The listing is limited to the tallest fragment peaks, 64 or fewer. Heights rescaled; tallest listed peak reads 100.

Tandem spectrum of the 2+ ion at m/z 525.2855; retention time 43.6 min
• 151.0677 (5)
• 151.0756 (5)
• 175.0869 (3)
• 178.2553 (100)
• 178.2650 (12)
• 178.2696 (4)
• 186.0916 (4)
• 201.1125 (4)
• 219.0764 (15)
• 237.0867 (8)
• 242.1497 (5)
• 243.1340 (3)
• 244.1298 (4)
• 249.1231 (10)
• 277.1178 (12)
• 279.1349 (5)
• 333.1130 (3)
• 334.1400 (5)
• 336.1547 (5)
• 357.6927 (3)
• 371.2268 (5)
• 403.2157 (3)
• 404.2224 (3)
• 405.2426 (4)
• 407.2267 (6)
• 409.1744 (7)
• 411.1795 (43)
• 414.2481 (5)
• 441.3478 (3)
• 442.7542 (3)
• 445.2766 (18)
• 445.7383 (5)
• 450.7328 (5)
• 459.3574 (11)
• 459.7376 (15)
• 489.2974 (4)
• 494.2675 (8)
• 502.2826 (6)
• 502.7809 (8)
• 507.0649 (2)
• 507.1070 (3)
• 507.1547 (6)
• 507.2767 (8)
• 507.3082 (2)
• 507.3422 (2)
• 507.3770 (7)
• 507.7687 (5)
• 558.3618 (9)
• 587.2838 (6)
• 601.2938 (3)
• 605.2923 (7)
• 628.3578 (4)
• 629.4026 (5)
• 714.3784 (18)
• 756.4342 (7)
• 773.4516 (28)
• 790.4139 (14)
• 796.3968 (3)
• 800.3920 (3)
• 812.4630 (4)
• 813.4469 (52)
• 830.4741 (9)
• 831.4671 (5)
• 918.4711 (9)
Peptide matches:
#1 FEGSALGKQL (near certain)
Mods: none
Monoisotopic mass: 1048.5553 Da
Precursor error: +1.1 ppm
Intensity explained: 26%
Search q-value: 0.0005
From protein: Apolipoprotein A-I (APOA1, P02647)
Protein positions: 57-66
Organism: Homo sapiens
Peak assignments: 242.1497: y2-H2O, 243.1340: y2-NH3, 249.1231: a2, 277.1178: b2, 334.1400: b3, 371.2268: y3-NH3, 445.2766: y4, 450.7328: b9-H2O++, 459.7376: b9++, 558.3618: y5, 587.2838: b6-H2O, 605.2923: b6, 629.4026: y6, 773.4516: y8, 790.4139: b8, 918.4711: b9

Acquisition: Sample source (organism): Homo sapiens. Tissue lysed in CHAPS buffer; HLA-I (W6/32) and HLA-II (Tü39/L243) immunoaffinity purification, TFA elution, ultrafiltration; some ZipTip C18 desalted, others direct injection; label-free DDA on Orbitrap Fusion Lumos. The peptides were analyzed without enzymatic digestion. MS2 spectra: CID, acquired on Orbitrap Fusion Lumos.